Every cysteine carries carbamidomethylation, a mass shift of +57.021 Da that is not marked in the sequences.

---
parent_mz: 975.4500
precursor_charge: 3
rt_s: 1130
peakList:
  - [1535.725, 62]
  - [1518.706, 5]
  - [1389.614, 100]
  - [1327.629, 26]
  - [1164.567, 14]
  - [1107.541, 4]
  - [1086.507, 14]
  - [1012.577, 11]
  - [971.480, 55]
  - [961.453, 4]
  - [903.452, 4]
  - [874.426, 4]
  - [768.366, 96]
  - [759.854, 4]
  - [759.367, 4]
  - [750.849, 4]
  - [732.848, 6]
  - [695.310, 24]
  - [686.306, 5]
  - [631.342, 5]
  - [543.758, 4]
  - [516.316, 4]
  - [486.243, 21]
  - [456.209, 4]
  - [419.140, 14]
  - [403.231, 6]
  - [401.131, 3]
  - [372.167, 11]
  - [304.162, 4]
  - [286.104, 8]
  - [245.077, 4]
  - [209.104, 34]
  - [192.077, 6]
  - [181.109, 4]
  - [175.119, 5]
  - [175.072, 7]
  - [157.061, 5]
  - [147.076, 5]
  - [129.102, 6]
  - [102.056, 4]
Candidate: [+43.0058]-EMEDWKGDKVKAHYGGFTVQNEANK, 0.90
Theoretical neutral mass: 2923.3559 Da; Intensity explained: 49%; Source protein: Fibrinogen beta chain (FGB, P02675); Position in protein: 343-367; Measured neutral mass: 2923.328 Da
Identified fragments: 903.452 [y8]; 1107.541 [y10]; 1164.567 [y11]; 1327.629 [y12]; 732.848 [y13^2]; 1535.725 [y14]; 768.366 [y14^2]; 874.426 [y23^3]; 129.102 [y1-H2O]; 686.306 [y6-NH3]; 1518.706 [y14-NH3]; 759.367 [y14-H2O^2]; 759.854 [y14-NH3^2]; 181.109 [int(AH-CO)]; 209.104 [int(AH)]; 245.077 [int(ED)]; 372.167 [int(AHY)]; 102.056 [imm. E]

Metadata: The analysed material came from Homo sapiens. Recorded for this sample: material: blood plasma; clinical group: obesity; extract: undepleted plasma digest. MS2 fragmentation method: HCD.